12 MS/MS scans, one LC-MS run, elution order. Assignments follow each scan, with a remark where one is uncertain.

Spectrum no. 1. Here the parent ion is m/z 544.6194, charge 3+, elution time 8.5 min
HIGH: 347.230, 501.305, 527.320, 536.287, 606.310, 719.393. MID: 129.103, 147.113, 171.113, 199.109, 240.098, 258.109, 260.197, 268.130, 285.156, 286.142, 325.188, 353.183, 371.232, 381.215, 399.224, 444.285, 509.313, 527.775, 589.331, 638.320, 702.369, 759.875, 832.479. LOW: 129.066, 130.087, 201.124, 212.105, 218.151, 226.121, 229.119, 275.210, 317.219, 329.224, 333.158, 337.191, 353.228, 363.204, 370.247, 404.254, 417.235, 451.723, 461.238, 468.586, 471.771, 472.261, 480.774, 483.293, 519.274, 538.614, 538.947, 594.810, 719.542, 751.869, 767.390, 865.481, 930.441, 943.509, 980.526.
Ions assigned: 147.113 (y1+); 218.151 (y2+); 461.238 (y4+); 589.331 (y5+); 865.481 (y7+); 594.810 (y10++); 638.320 (y11++); 702.369 (y12++); 468.586 (y12+++); 759.875 (y13++); 229.119 (b2+); 930.441 (b8+); 129.103 (y1-H2O+); 130.087 (y1-NH3+); 201.124 (a2+); 329.224 (a3+); 538.614 (precursor-H2O+++); 538.947 (precursor-NH3+++)
What it could be:
* LDKSHADYIKENAK (0.90)
Probably co-isolated: EQIISDEKK, 2+, precursor 545.29. Ions: 258.109 (b2+); 275.210 (y2+); 404.254 (y3+); 606.310 (y5+); 719.393 (y6+); 832.479 (y7+)

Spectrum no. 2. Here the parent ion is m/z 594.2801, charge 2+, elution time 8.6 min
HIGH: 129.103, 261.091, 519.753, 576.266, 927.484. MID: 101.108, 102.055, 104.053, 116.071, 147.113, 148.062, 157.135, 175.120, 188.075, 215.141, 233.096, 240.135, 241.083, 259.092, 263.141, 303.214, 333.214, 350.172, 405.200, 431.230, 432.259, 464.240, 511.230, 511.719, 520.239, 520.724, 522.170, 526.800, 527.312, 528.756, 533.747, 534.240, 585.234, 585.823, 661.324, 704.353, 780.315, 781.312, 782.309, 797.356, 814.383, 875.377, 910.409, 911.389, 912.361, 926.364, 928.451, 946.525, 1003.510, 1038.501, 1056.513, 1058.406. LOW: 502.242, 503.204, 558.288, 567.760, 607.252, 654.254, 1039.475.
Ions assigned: 175.120 (y1+); 303.214 (y2+); 432.259 (y3+); 661.324 (y5+); 814.383 (y6+); 464.240 (y7++); 1056.513 (y8+); 528.756 (y8++); 261.091 (b2+); 797.356 (y6-NH3+); 1038.501 (y8-H2O+); 1039.475 (y8-NH3+); 519.753 (y8-H2O++); 520.239 (y8-NH3++); 233.096 (a2+); 101.108 (K immonium); 102.055 (E immonium); 104.053 (M immonium)
What it could be:
* MELH(ox)NDEKR (0.98)

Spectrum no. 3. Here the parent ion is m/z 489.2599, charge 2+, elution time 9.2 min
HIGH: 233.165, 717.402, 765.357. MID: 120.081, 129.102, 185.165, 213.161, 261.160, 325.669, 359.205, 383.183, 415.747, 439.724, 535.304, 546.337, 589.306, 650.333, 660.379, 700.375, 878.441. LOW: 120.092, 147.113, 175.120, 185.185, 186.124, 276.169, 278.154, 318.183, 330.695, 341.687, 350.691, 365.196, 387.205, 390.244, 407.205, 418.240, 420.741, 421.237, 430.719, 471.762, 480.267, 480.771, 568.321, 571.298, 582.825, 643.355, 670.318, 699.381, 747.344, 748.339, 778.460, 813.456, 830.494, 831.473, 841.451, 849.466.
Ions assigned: 175.120 (y1+); 276.169 (y2+); 407.205 (y3+); 535.304 (y4+); 650.333 (y5+); 325.669 (y5++); 765.357 (y6+); 383.183 (y6++); 878.441 (y7+); 439.724 (y7++); 213.161 (b2+); 747.344 (y6-H2O+); 748.339 (y6-NH3+); 430.719 (y7-H2O++); 185.165 (a2+)
What it could be:
* VIDDKMTR (0.99)
Probably co-isolated: FIGNGVSRK, 2+, precursor 489.28. Ions: 147.113 (y1+); 261.160 (b2+); 318.183 (b3+); 390.244 (y3+); 546.337 (y5+); 660.379 (y6+); 717.402 (y7+)

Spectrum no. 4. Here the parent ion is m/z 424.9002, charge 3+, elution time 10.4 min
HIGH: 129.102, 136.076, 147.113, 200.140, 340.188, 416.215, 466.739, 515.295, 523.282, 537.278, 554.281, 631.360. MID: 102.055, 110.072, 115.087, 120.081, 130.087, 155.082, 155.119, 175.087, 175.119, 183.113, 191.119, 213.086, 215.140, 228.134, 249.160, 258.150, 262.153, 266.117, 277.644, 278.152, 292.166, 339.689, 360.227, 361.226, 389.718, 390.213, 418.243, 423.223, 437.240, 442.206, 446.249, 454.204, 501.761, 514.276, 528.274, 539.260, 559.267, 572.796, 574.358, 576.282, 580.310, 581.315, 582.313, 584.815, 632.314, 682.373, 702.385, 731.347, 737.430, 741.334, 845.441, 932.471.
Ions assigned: 175.119 (y1+); 554.281 (y4+); 277.644 (y4++); 682.373 (y5+); 845.441 (y6+); 423.223 (y6++); 932.471 (y7+); 466.739 (y7++); 523.282 (y8++); 228.134 (b2+); 514.276 (y8-H2O++); 702.385 (b6-NH3+); 200.140 (a2+); 110.072 (H immonium); 136.076 (Y immonium)
What it could be:
* NLLSYKHQNR (0.99)

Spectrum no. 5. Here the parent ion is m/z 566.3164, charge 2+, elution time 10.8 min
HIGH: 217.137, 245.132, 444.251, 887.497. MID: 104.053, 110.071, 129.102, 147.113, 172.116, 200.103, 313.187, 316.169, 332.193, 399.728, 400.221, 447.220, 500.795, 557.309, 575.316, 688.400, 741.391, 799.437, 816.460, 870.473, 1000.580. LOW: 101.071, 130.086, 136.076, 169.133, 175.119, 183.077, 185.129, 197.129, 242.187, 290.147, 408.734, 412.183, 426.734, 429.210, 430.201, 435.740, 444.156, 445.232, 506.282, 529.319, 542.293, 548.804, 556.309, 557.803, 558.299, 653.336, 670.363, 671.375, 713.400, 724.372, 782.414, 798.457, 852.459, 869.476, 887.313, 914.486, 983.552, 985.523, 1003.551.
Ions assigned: 147.113 (y1+); 332.193 (y3+); 447.220 (y4+); 575.316 (y5+); 688.400 (y6+); 816.460 (y7+); 408.734 (y7++); 887.497 (y8+); 444.251 (y8++); 1000.580 (y9+); 500.795 (y9++); 245.132 (b2+); 316.169 (b3+); 557.309 (b5+); 914.486 (b8+); 985.523 (b9+); 129.102 (y1-H2O+); 130.086 (y1-NH3+); 429.210 (y4-H2O+); 671.375 (y6-NH3+); 799.437 (y7-NH3+); 399.728 (y7-H2O++); 400.221 (y7-NH3++); 870.473 (y8-NH3+); 435.740 (y8-NH3++); 983.552 (y9-NH3+); 217.137 (a2+); 529.319 (a5+); 557.803 (precursor-NH3++); 185.129 (int. IA); 200.103 (int. AQ); 242.187 (int. IK); 313.187 (int. IAQ); 101.071 (Q immonium); 104.053 (M immonium); 558.299 (precursor-NH3++ 13C)
What it could be:
* MIAQIKDNAK (0.99)

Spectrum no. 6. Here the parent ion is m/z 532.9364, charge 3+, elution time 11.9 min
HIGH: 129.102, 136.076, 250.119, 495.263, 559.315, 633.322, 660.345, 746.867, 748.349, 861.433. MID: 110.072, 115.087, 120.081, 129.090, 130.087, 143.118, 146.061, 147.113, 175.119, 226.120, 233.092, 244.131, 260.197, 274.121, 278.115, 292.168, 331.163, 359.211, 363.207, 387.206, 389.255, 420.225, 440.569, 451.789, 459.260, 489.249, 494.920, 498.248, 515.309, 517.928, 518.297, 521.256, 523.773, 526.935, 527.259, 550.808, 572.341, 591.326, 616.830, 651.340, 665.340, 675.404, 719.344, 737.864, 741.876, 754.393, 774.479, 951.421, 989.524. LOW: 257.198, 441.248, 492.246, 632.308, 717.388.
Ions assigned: 175.119 (y1+); 389.255 (y3+); 518.297 (y4+); 633.322 (y5+); 748.349 (y6+); 861.433 (y7+); 989.524 (y8+); 495.263 (y8++); 559.315 (y9++); 616.830 (y10++); 660.345 (y11++); 440.569 (y11+++); 741.876 (y12++); 494.920 (y12+++); 278.115 (b2+); 550.808 (y9-NH3++); 651.340 (y11-H2O++); 719.344 (b6-NH3+); 250.119 (a2+); 526.935 (precursor-H2O+++); 527.259 (precursor-NH3+++); 244.131 (int. DK); 257.198 (int. KK); 331.163 (int. SDK); 459.260 (int. SDKK); 136.076 (Y immonium)
What it could be:
* NYSDKKIDDETIR (0.99)

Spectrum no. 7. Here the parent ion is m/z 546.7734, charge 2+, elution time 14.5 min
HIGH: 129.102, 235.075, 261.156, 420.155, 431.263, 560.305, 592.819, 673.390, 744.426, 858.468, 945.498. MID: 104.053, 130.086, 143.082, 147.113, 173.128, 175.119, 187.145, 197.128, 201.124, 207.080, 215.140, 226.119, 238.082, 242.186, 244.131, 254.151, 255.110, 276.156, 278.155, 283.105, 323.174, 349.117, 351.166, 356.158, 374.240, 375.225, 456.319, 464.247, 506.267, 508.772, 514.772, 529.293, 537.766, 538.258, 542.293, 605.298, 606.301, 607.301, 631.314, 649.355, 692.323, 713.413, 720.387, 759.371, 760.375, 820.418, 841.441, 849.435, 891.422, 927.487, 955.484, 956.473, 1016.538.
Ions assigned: 147.113 (y1+); 261.156 (y2+); 374.240 (y3+); 431.263 (y4+); 560.305 (y5+); 673.390 (y6+); 744.426 (y7+); 858.468 (y8+); 945.498 (y9+); 235.075 (b2+); 349.117 (b3+); 420.155 (b4+); 129.102 (y1-H2O+); 130.086 (y1-NH3+); 244.131 (y2-NH3+); 542.293 (y5-H2O+); 841.441 (y8-NH3+); 927.487 (y9-H2O+); 464.247 (y9-H2O++); 356.158 (b4-CH4SO+); 207.080 (a2+); 514.772 (precursor-CH4SO++); 537.766 (precursor-H2O++); 538.258 (precursor-NH3++); 104.053 (M immonium)
What it could be:
* M(ox)SNAIEGLNK (0.99)
Probably co-isolated: TIKLPAPVKEGNSSAK, 3+, precursor 547.32. Ions: 215.140 (b2+); 456.319 (b4+); 692.323 (y7+); 820.418 (y8+); 1016.538 (y10+)

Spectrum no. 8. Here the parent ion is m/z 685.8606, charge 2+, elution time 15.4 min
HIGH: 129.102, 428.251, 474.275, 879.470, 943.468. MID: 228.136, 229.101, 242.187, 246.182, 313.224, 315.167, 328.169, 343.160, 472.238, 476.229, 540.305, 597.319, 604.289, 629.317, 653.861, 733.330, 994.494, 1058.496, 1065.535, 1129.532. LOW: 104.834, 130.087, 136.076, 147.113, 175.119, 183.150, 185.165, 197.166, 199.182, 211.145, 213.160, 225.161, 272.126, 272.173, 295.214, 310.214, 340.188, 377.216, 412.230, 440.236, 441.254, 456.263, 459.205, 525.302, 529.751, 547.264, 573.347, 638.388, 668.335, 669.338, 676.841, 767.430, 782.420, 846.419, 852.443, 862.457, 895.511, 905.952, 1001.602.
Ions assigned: 175.119 (y1+); 476.229 (y4+); 547.264 (y5+); 604.289 (y6+); 733.330 (y7+); 846.419 (y8+); 943.468 (y9+); 472.238 (y9++); 1058.496 (y10+); 529.751 (y10++); 1129.532 (y11+); 629.317 (y12++); 242.187 (b2+); 313.224 (b3+); 428.251 (b4+); 525.302 (b5+); 638.388 (b6+); 767.430 (b7+); 412.230 (y4-CH4SO+); 459.205 (y4-NH3+); 782.420 (y8-CH4SO+); 879.470 (y9-CH4SO+); 440.236 (y9-CH4SO++); 994.494 (y10-CH4SO+); 1065.535 (y11-CH4SO+); 597.319 (y12-CH4SO++); 225.161 (b2-NH3+); 295.214 (b3-H2O+); 653.861 (precursor-CH4SO++); 183.150 (int. PL-CO); 211.145 (int. PL); 315.167 (int. KAD); 340.188 (int. PLE)
What it could be:
* LKADPLEGAPM(ox)GR (0.99)

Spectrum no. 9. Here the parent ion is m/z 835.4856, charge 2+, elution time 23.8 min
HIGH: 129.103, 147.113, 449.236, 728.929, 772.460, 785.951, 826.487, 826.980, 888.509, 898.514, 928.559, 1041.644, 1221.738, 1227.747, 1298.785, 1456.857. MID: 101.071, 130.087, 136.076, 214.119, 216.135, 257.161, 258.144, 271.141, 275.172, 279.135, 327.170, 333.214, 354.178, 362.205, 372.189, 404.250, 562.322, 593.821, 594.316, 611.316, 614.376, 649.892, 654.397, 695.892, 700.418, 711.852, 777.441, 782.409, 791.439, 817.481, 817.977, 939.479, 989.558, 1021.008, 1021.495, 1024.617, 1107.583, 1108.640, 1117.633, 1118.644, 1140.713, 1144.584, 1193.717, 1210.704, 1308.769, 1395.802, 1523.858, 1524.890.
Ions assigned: 147.113 (y1+); 275.172 (y2+); 362.205 (y3+); 449.236 (y4+); 562.322 (y5+); 772.460 (y7+); 928.559 (y8+); 1041.644 (y9+); 1140.713 (y10+); 1227.747 (y11+); 614.376 (y11++); 1298.785 (y12+); 649.892 (y12++); 700.418 (y13++); 1456.857 (y14+); 728.929 (y14++); 785.951 (y15++); 214.119 (b2+); 271.141 (b3+); 372.189 (b4+); 898.514 (b9+); 1221.738 (b12+); 1308.769 (b13+); 1395.802 (b14+); 1523.858 (b15+); 129.103 (y1-H2O+); 130.087 (y1-NH3+); 257.161 (y2-H2O+); 258.144 (y2-NH3+); 1024.617 (y9-NH3+); 777.441 (y15-NH3++); 354.178 (b4-H2O+); 611.316 (b7-H2O+); 826.487 (precursor-H2O++); 826.980 (precursor-NH3++); 101.071 (Q immonium)
What it could be:
* VNGTASVIRPLLSSQK (0.99)

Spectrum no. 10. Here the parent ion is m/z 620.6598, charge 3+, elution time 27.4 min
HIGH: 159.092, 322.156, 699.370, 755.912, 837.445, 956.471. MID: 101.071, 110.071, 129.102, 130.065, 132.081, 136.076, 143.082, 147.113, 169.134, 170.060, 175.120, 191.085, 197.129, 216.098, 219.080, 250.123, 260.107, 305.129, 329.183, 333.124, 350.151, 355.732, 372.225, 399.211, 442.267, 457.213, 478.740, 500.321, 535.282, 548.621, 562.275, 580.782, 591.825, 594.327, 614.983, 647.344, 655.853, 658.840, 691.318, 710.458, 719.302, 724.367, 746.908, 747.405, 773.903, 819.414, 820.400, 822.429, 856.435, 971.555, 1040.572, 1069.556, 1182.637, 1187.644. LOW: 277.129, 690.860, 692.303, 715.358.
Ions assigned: 147.113 (y1+); 372.225 (y3+); 500.321 (y4+); 710.458 (y6+); 355.732 (y6++); 1040.572 (y9+); 1187.644 (y10+); 594.327 (y10++); 820.400 (b7+); 129.102 (y1-H2O+); 614.983 (precursor-NH3+++); 101.071 (Q immonium)
What it could be:
* SLPVM(ox)EFDNTPIKPQK (0.80)
* SLP(ox)VMEFDNTPIKPQK (0.05)
The doubt is over which residue is modified.

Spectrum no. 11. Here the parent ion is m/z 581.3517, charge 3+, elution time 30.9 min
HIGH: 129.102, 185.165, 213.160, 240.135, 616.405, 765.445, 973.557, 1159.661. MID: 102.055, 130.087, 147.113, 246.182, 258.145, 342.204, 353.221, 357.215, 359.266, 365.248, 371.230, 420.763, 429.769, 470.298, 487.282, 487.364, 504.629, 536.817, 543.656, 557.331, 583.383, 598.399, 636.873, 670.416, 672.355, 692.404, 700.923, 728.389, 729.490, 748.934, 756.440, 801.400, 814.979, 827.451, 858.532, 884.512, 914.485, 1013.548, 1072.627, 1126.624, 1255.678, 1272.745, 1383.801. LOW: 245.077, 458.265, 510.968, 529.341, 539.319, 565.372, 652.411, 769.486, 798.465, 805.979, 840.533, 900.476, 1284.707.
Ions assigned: 147.113 (y1+); 246.182 (y2+); 359.266 (y3+); 487.364 (y4+); 616.405 (y5+); 729.490 (y6+); 365.248 (y6++); 858.532 (y7+); 429.769 (y7++); 973.557 (y8+); 487.282 (y8++); 1072.627 (y9+); 536.817 (y9++); 1159.661 (y10+); 1272.745 (y11+); 636.873 (y11++); 700.923 (y12++); 765.445 (y13++); 814.979 (y14++); 543.656 (y14+++); 213.160 (b2+); 342.204 (b3+); 470.298 (b4+); 583.383 (b5+); 670.416 (b6+); 769.486 (b7+); 884.512 (b8+); 1013.548 (b9+); 1255.678 (b11+); 748.934 (b13++); 798.465 (b14++); 129.102 (y1-H2O+); 130.087 (y1-NH3+); 598.399 (y5-H2O+); 420.763 (y7-H2O++); 1383.801 (y12-NH3+); 756.440 (y13-H2O++); 805.979 (y14-H2O++); 565.372 (b5-H2O+); 652.411 (b6-H2O+); 185.165 (a2+); 240.135 (int. EK-H2O); 245.077 (int. DE); 258.145 (int. EK); 353.221 (int. EKI-H2O); 357.215 (int. VEK); 371.230 (int. EKI); 458.265 (int. EKIS); 102.055 (E immonium)
What it could be:
* LVEKISVDEIEKIVK (0.99)

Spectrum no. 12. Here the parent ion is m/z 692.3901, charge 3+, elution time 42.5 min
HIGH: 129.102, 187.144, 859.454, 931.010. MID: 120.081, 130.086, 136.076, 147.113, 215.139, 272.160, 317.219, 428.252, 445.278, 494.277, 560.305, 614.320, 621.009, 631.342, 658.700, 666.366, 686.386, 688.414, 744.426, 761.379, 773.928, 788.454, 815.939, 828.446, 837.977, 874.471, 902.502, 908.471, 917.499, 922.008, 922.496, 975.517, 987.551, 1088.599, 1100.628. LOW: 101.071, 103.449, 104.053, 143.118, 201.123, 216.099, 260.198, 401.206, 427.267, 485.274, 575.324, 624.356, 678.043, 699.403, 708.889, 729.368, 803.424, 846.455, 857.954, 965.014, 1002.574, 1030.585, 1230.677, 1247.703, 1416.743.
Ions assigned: 147.113 (y1+); 260.198 (y2+); 317.219 (y3+); 445.278 (y4+); 560.305 (y5+); 631.342 (y6+); 744.426 (y7+); 859.454 (y8+); 987.551 (y9+); 494.277 (y9++); 1100.628 (y10+); 1247.703 (y11+); 624.356 (y11++); 773.928 (y14++); 837.977 (y15++); 902.502 (y16++); 931.010 (y17++); 621.009 (y17+++); 658.700 (y18+++); 215.139 (b2+); 272.160 (b3+); 401.206 (b4+); 699.403 (b7+); 828.446 (b8+); 975.517 (b9+); 1088.599 (b10+); 666.366 (b12++); 815.939 (b15++); 908.471 (b17++); 965.014 (b18++); 129.102 (y1-H2O+); 130.086 (y1-NH3+); 427.267 (y4-H2O+); 428.252 (y4-NH3+); 614.320 (y6-NH3+); 485.274 (y9-H2O++); 1230.677 (y11-NH3+); 922.008 (y17-H2O++); 922.496 (y17-NH3++); 187.144 (a2+); 686.386 (precursor-H2O+++); 101.071 (Q immonium); 120.081 (F immonium)
What it could be:
* TIGEKGLEFLKDLADQGLK (0.99)

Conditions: Species listed for the study: Nitratidesulfovibrio vulgaris str. Hildenborough and Methanococcus maripaludis S2. The study examines how membrane proteins change when the methanogenic archaeon Methanococcus maripaludis grows in syntrophic coculture with the bacterium Desulfovibrio vulgaris. Monocultures of each partner and cocultures were grown anaerobically in CCMA medium to stationary phase, in 5 biological replicates each, and analysed by label-free proteomics. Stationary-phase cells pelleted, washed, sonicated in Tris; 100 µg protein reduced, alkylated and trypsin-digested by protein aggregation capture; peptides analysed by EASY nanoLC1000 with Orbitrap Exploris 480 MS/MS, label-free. Sample details: treatment: monoculture; material: whole cells; medium: CCMA medium, anaerobic, 37 °C; time: stationary phase. The digest was prepared with trypsin. Instrument: Orbitrap Exploris 480 (fragmentation by HCD).